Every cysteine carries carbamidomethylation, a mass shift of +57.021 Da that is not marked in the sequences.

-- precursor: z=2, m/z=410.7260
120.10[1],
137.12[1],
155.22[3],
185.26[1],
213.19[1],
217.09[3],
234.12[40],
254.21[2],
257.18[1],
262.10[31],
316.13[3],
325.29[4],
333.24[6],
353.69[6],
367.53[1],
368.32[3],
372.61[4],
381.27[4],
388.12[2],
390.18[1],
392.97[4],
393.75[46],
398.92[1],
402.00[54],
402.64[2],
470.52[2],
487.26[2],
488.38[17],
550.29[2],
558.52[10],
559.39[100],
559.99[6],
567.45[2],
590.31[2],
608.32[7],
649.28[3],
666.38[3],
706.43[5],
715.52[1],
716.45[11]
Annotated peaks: y1 155.22, y2 254.21, y3 325.29, y4 488.38, y5 559.39, y6 706.43, y6++ 353.69, b2 262.10, b3 333.24, b6 666.38, b3-NH3 316.13, b6-NH3 649.28, a2 234.12, prec-H2O++ 402.00, Imm-F 120.10
Top candidate: NFAYAVK(+8.01)
Est. probability: 0.99
Modifications: a heavy SILAC label on K7 | Molecular formula: C33[13C]6H57N7[15N]2O10 | Intensity explained: 70% | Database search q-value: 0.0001 | Species: Staphylococcus aureus | Stretches of unproven order: none

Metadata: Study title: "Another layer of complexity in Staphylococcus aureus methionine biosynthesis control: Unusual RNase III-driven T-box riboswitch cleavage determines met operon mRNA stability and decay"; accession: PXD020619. Organism of origin: Staphylococcus aureus subsp. aureus str. Newman. The digestion used trypsin. Fragmentation: CID. Low-resolution MS/MS; allow 0.5 m/z on fragment masses.